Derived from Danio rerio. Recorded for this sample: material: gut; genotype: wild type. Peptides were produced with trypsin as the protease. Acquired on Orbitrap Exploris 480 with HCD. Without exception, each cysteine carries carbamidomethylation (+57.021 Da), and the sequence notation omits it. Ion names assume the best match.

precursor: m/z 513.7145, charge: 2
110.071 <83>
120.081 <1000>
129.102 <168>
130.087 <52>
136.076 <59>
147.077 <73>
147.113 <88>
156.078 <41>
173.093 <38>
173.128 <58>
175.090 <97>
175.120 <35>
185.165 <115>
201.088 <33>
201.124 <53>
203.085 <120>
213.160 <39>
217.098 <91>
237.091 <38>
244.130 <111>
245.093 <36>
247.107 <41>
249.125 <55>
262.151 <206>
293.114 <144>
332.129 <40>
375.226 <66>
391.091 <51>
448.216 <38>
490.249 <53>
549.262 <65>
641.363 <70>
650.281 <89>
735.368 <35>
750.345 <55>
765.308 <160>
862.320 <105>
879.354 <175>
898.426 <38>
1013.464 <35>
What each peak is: 120.081 (imm(F)); 129.102 (y1-18); 130.087 (y1-17); 147.113 (y1); 244.130 (y2-18); 245.093 (b2-17); 375.226 (y3); 391.091 (DCD internal); 490.249 (y4); 650.281 (y5); 765.308 (y6); 879.354 (y7)
Assignment: FNDCDLDK (high, 99%)
Intensity explained: 52% | Bonds covered: 6 of 7 | Source protein: 10-formyltetrahydrofolate dehydrogenase (aldh1l1, E3NZ06) | Protein's organism: Danio rerio